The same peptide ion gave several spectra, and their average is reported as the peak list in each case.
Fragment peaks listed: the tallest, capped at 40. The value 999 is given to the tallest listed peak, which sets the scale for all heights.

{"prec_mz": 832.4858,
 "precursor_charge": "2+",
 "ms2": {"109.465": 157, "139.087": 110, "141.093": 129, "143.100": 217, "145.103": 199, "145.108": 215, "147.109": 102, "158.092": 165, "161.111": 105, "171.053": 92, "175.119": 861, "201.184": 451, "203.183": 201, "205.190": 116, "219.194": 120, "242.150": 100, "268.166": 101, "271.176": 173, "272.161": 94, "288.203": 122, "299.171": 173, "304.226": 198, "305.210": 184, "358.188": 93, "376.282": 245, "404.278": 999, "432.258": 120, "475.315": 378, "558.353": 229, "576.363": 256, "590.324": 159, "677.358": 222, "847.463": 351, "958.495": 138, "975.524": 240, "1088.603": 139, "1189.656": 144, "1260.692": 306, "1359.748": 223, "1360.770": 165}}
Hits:
- (itraq8)-VATIQGLSGTGSLR (confidence 99%)
PTMs: an iTRAQ 8-plex tag on the N-terminus | Share of listed intensity explained: 69% | Cleavages seen: 10 of 13 | Protein match: Aspartate aminotransferase, chloroplastic (ASP5, P46248) | Order not shown by the fragments: G6-L7, G9-T10, G11-S12
Explained peaks: y1 at 175.119; y2 at 288.203; y4 at 432.258; y6 at 590.324; y7 at 677.358; y9 at 847.463; y10 at 975.524; y11 at 1088.603; y12 at 1189.656; y13 at 1260.692; b1 at 404.278; b2 at 475.315; b3 at 576.363; y1-NH3 at 158.092; y2-NH3 at 271.176; y10-NH3 at 958.495; b3-H2O at 558.353; b12-NH3 at 1359.748; a1 at 376.282; internal-IQ at 242.150; internal-IQG at 299.171; tag ion at 305.210; b12-NH3 isotope at 1360.770

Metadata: In terms of species, the sample is from Arabidopsis thaliana. The spectra were recorded with HCD fragmentation.